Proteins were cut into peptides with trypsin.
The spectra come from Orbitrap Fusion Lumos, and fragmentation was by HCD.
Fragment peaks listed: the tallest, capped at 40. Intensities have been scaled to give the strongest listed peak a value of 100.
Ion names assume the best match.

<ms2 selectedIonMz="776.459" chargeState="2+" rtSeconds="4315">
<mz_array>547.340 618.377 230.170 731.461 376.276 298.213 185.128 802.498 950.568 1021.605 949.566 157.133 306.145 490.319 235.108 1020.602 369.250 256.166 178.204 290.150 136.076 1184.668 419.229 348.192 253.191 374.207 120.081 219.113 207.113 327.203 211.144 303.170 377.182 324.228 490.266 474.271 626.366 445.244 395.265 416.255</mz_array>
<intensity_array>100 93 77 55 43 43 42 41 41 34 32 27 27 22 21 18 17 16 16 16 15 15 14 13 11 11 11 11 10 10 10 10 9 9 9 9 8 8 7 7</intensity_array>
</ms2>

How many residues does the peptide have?
Peptide length = 13 residues.

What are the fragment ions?
376.276	y1
490.319	y2
547.340	y3
618.377	y4
731.461	y5
802.498	y6
949.566	y7
1020.602	y8
185.128	b2
298.213	b3
369.250	b4
157.133	a2
207.113	int(AY-CO)
219.113	int(AF)
235.108	int(AY)
256.166	int(ALA)
290.150	int(AFA)
306.145	int(AYA)
348.192	int(LAY)
419.229	int(LAYA)
120.081	imm. F
136.076	imm. Y
230.170	cleaved tag

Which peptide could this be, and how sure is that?
ALLAYAFALAGNK[TMT6plex], probability 99%

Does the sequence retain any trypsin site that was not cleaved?
None.

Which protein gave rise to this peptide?
Pregnancy zone protein (Pzp, Q61838), residues 1160 to 1172.

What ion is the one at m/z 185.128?
The peak at m/z 185.128 belongs to b2, i.e. the first 2 residues (AL), charge 1+.